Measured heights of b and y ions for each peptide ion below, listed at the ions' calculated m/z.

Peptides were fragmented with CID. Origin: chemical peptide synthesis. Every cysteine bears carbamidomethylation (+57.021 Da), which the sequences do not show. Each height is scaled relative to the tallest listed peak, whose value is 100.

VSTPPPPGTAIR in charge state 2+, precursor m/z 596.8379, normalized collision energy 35
175.119	1	y1+
187.108	1	b2+
288.155	1	b3+
288.203	1	y2+
356.211	1	y7++
359.240	1	y3+
385.208	1	b4+
404.737	1	y8++
453.264	100	y9++
460.288	1	y4+
482.261	1	b5+
503.788	26	y10++
517.309	1	y5+
547.304	1	y11++
579.314	44	b6+
614.362	1	y6+
711.415	3	y7+
808.468	4	y8+
834.436	1	b9+
905.473	5	b10+
905.520	5	y9+
1006.568	1	y10+
1018.557	1	b11+
1093.600	1	y11+

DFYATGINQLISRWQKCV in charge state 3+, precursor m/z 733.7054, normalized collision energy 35
263.103	15	b2+
267.639	1	y4++
278.117	1	y2+
406.212	1	y3+
426.166	21	b3+
438.729	2	y6++
482.245	6	y7++
497.203	14	b4+
534.270	2	y4+
538.787	4	y8++
595.329	1	y9++
598.251	15	b5+
655.272	4	b6+
659.358	3	y10++
716.380	25	y11++
720.350	3	y5+
740.383	1	b13++
768.356	3	b7+
772.922	20	y12++
801.433	100	y13++
833.423	1	b14++
876.451	1	y6+
882.399	1	b8+
897.452	3	b15++
961.500	27	b16++
963.483	2	y7+
1010.458	1	b9+
1042.541	8	y17++
1076.567	1	y8+
1123.542	1	b10+
1189.651	1	y9+
1236.626	1	b11+
1317.710	1	y10+
1323.658	1	b12+
1431.753	1	y11+
1479.759	1	b13+
1544.837	1	y12+
1601.858	1	y13+
1665.838	1	b14+
1793.897	1	b15+

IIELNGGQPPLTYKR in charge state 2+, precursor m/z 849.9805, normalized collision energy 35
303.214	1	y2+
356.218	5	b3+
437.761	1	y7++
466.277	3	y3+
469.302	2	b4+
530.301	1	y9++
558.812	1	y10++
567.325	7	y4+
583.345	3	b5+
615.833	4	y11++
640.366	1	b6+
672.375	8	y12++
680.409	3	y5+
697.388	2	b7+
736.896	15	y13++
777.462	6	y6+
793.438	4	y14++
825.446	8	b8+
874.515	100	y7+
922.499	1	b9+
1002.573	6	y8+
1019.552	1	b10+
1059.595	7	y9+
1116.616	17	y10+
1132.636	1	b11+
1230.659	14	y11+
1233.684	1	b12+
1343.743	3	y12+
1396.747	1	b13+
1472.786	2	y13+
1524.842	1	b14+
1585.870	1	y14+

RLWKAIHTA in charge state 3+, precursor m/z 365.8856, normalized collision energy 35
191.103	12	y2+
221.126	1	y4++
228.640	1	b3++
256.645	11	y5++
270.192	13	b2+
292.687	7	b4++
328.162	23	y3+
328.206	23	b5++
384.748	4	b6++
413.732	1	y7++
441.246	7	y4+
453.277	100	b7++
456.272	52	b3+
470.274	1	y8++
503.801	8	b8++
512.283	30	y5+
584.367	23	b4+
640.378	1	y6+
655.404	1	b5+
768.488	1	b6+
826.457	1	y7+

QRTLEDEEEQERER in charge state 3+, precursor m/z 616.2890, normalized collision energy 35
175.119	4	y1+
230.635	13	y3++
250.153	1	b4++
285.167	4	b2+
295.156	2	y4++
304.162	6	y2+
359.186	22	y5++
372.188	1	b6++
386.215	2	b3+
423.707	42	y6++
436.709	1	b7++
460.263	5	y3+
488.228	43	y7++
499.299	4	b4+
501.230	2	b8++
552.749	100	y8++
565.752	2	b9++
589.305	4	y4+
628.341	12	b5+
674.784	14	y10++
694.302	1	b11++
717.364	2	y5+
731.326	14	y11++
743.368	63	b6+
772.353	10	b12++
781.850	44	y12++
836.874	43	b13++
846.406	8	y6+
872.411	18	b7+
975.449	1	y7+
1001.453	10	b8+
1104.492	1	y8+
1130.496	6	b9+
1258.555	1	b10+
1387.597	4	b11+

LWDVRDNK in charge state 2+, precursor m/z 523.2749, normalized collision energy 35
261.156	49	y2+
300.171	20	b2+
316.180	3	y5++
373.693	3	y6++
376.183	2	y3+
393.201	1	b6++
415.198	16	b3+
450.222	2	b7++
466.733	19	y7++
514.266	52	b4+
532.284	4	y4+
631.352	27	y5+
670.367	3	b5+
746.379	66	y6+
785.394	100	b6+
899.437	9	b7+
932.458	3	y7+

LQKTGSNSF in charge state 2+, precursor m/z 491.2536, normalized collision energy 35
166.086	7	y1+
236.150	1	b4++
242.150	39	b2+
253.118	10	y2+
264.661	1	b5++
308.177	1	b6++
365.198	1	b7++
367.161	2	y3+
370.245	4	b3+
408.714	8	b8++
434.712	12	y8++
454.193	2	y4+
471.293	5	b4+
511.215	2	y5+
528.314	3	b5+
612.262	20	y6+
615.346	3	b6+
729.389	7	b7+
740.357	100	y7+
816.421	5	b8+
868.416	7	y8+

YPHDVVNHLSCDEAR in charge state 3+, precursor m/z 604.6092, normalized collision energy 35
175.119	2	y1+
245.616	1	y4++
246.156	22	y2+
257.108	1	b4++
261.123	7	b2+
306.642	1	b5++
356.177	2	b6++
369.148	1	y6++
375.199	11	y3+
398.182	4	b3+
413.198	2	b7++
425.690	7	y7++
481.728	27	b8++
490.226	6	y4+
494.219	9	y8++
538.270	43	b9++
551.241	8	y9++
581.786	11	b10++
612.278	1	b5+
650.256	26	y5+
650.309	26	y11++
661.801	3	b11++
707.823	44	y12++
711.346	4	b6+
719.314	8	b12++
737.288	100	y6+
776.352	76	y13++
783.836	35	b13++
819.354	6	b14++
824.878	5	y14++
825.389	10	b7+
850.372	23	y7+
962.448	5	b8+
987.431	1	y8+
1075.532	1	b9+
1101.474	1	y9+
1162.564	1	b10+
1200.543	1	y10+
1299.611	1	y11+
1414.638	1	y12+

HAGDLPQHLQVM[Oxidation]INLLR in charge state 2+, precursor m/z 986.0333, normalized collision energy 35
288.203	2	y2+
381.152	44	b4+
401.287	4	y3+
494.236	68	b5+
501.792	1	y8++
515.330	8	y4+
549.278	2	b10++
558.334	3	y9++
591.289	4	b6+
626.863	6	y10++
628.414	12	y5+
672.330	2	b12++
719.347	23	b7+
739.419	16	y12++
775.449	16	y6+
785.893	12	b14++
795.961	42	y13++
842.435	14	b15++
853.475	8	y14++
856.406	34	b8+
874.518	21	y7+
881.985	78	y15++
898.977	8	b16++
917.504	41	y16++
969.490	50	b9+
1002.576	29	y8+
1097.549	22	b10+
1115.661	36	y9+
1196.617	25	b11+
1252.719	22	y10+
1343.652	5	b12+
1380.778	7	y11+
1456.737	5	b13+
1477.831	100	y12+
1570.779	5	b14+
1590.915	44	y13+
1683.864	3	b15+
1705.942	4	y14+
1762.963	3	y15+
1796.948	10	b16+
1834.000	1	y16+

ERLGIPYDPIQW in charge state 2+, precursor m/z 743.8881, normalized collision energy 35
286.151	2	b2+
333.156	10	y2+
399.235	1	b3+
446.240	1	y3+
456.257	2	b4+
472.745	1	b8++
521.272	2	b9++
543.293	29	y4+
569.341	100	b5+
577.814	3	b10++
641.843	66	b11++
658.320	9	y5+
666.393	1	b6+
679.367	1	y11++
821.383	1	y6+
829.457	9	b7+
918.436	97	y7+
944.484	35	b8+
1031.520	1	y8+
1041.536	1	b9+
1088.541	1	y9+
1154.620	22	b10+
1201.625	2	y10+
1282.679	4	b11+
1357.726	1	y11+

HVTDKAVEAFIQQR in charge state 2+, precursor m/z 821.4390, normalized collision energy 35
237.135	12	b2+
303.178	3	y2+
338.182	4	b3+
376.208	2	b7++
431.236	15	y3+
446.238	1	y7++
453.209	30	b4+
476.248	1	b9++
531.291	4	y9++
544.320	18	y4+
581.304	21	b5+
595.338	6	y10++
606.325	2	b11++
652.341	18	b6+
670.354	3	b12++
691.389	29	y5+
703.375	29	y12++
734.383	6	b13++
751.410	39	b7+
752.910	25	y13++
762.426	55	y6+
880.452	30	b8+
891.468	71	y7+
951.489	20	b9+
990.537	74	y8+
1061.574	98	y9+
1098.558	17	b10+
1189.669	63	y10+
1211.642	17	b11+
1304.696	18	y11+
1339.700	7	b12+
1405.743	100	y12+
1467.759	7	b13+
1504.812	3	y13+

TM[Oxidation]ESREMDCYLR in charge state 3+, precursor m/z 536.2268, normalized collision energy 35
175.119	1	y1+
226.137	1	y3++
249.090	5	b2+
288.203	2	y2+
306.152	1	y4++
311.137	1	b5++
363.666	2	y5++
375.658	3	b6++
378.133	2	b3+
429.186	1	y6++
441.178	1	b7++
451.266	5	y3+
493.707	2	y7++
498.692	7	b8++
571.758	3	y8++
578.707	1	b9++
611.297	9	y4+
615.274	19	y9++
621.266	1	b5+
660.239	1	b10++
679.795	100	y10++
716.781	1	b11++
726.324	10	y5+
750.309	2	b6+
753.313	13	y11++
857.364	1	y6+
881.349	1	b7+
986.407	1	y7+
996.376	1	b8+
1156.407	1	b9+